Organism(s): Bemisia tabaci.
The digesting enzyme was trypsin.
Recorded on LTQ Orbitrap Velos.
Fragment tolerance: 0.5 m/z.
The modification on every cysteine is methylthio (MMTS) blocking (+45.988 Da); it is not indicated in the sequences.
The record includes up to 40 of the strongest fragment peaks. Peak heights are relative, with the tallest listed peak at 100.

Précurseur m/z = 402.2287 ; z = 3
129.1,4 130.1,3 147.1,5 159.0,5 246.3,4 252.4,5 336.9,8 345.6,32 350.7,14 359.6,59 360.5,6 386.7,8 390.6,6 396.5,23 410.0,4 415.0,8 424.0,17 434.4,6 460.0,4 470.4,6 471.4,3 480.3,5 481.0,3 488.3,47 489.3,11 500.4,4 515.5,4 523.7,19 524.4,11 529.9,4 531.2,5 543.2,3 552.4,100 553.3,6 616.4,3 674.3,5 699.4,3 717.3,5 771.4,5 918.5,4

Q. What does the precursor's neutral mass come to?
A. Using (m/z − 1.00728) × 3, the mass is 1203.664 Da.

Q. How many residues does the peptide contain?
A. 10 residues long.

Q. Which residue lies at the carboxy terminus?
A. K, lysine.

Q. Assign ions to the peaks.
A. 147.1: y1, 246.3: y2, 488.3: y4, 674.3: y5, 771.4: y6, 918.5: y7, 460.0: y7^2, 523.7: y8^2, 552.4: y9^2, 434.4: b4, 531.2: b5, 717.3: b6, 359.6: b6^2, 424.0: b7^2, 480.3: b8^2, 529.9: b9^2, 129.1: y1-18, 699.4: b6-18, 350.7: b6-17^2 or b6-18^2, 396.5: precursor-18^3, 489.3: y4+i

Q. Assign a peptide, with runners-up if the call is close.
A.
1) TGKFPWEIVK	almost certain

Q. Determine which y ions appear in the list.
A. y1, y2, y4, y5, y6, y7, y8 and y9.

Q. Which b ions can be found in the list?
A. b4, b5, b6, b7, b8 and b9.